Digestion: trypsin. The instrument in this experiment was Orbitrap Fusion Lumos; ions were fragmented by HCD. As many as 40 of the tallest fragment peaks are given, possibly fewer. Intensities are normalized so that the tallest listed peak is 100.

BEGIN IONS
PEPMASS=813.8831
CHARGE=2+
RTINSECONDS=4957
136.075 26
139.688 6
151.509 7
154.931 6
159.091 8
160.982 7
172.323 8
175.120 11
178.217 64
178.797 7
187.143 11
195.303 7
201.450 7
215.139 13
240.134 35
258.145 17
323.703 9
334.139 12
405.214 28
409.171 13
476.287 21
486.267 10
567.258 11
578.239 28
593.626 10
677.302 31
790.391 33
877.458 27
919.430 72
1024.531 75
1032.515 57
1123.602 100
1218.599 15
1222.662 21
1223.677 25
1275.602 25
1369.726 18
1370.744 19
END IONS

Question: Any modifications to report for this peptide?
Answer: Yes, modified as follows: carbamidomethylation on C11.

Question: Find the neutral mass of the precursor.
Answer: Neutral mass: 1625.752 Da; formula: (m/z − 1.00728) × 2.

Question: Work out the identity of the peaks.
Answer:
| m/z | ion |
|---|---|
| 136.075 | imm Y |
| 159.091 | imm W |
| 175.120 | y1+ |
| 334.139 | b3-H2O+ |
| 409.171 | b4+ |
| 578.239 | y5+ |
| 677.302 | y6+ |
| 790.391 | y7+ |
| 919.430 | y8+ |
| 1032.515 | y9+ |
| 1218.599 | y10+ |
| 1275.602 | y11+ |

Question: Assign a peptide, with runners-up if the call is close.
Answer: TSYGWIEIVGC[Carbamidomethyl]ADR, 99%
Further peaks fit a co-eluting peptide: GSIFVVFDSIESAKK, 2+, precursor 813.94. Ions: b3+ 258.145, b4+ 405.214, y8+ 877.458, y9+ 1024.531, y10+ 1123.602, y11+ 1222.662